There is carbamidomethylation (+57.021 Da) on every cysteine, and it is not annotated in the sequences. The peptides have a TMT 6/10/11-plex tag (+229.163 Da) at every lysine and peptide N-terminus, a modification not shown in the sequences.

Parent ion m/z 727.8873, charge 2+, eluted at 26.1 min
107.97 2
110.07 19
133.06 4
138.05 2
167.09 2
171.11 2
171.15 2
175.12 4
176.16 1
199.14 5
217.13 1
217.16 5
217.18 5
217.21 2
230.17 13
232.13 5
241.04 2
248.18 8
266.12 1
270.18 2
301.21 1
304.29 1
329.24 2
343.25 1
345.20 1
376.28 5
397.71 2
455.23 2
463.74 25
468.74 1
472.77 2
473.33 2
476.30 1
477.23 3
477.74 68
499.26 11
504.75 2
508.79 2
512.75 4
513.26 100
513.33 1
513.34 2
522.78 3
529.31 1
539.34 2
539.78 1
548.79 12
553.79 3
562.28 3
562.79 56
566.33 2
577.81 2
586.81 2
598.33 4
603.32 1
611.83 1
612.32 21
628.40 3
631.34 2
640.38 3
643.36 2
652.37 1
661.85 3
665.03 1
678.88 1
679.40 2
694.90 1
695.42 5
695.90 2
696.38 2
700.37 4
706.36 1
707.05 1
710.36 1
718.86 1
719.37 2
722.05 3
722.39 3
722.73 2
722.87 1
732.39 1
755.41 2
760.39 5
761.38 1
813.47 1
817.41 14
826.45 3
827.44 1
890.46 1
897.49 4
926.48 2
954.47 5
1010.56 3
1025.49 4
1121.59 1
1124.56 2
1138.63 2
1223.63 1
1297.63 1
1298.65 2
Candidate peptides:
1) LCQEGHAVVVN, 0.99
PTMs: only the fixed ones
Molecular formula: C59[13C]4H104N17[15N]O19S
Matched intensity: 63%
Backbone bonds with an ion: 9 of 10
Precursor neutral mass: 1453.760 Da
Peptide ends: one end was not made by the enzyme
Annotation: 110.07 [immonium H], 133.06 [y1], 171.11 [internal AV], 171.15 [internal VV-CO], 199.14 [internal VV], 230.17 [intact tag], 232.13 [y2], 266.12 [internal GHA], 270.18 [internal AVV], 343.25 [b1], 468.74 [b6-H2O++], 477.74 [b6++], 504.75 [b7-NH3++], 513.26 [b7++], 553.79 [b8-H2O++], 562.79 [b8++], 603.32 [b9-H2O++], 612.32 [b9++], 631.34 [b3], 661.85 [b10++], 719.37 [prec-NH3++], 732.39 [a4], 760.39 [b4], 817.41 [b5], 926.48 [a6], 954.47 [b6], 1025.49 [b7], 1124.56 [b8], 1223.63 [b9]

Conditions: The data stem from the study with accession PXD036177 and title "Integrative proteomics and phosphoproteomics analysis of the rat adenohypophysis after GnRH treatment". The material is from Rattus norvegicus. The sample: material: adenohypophysis; multiplexed conditions: negative control and GnRH (gonadorelin) treated. The sample was digested using trypsin. Fragmentation: HCD; instrument: Q Exactive HF.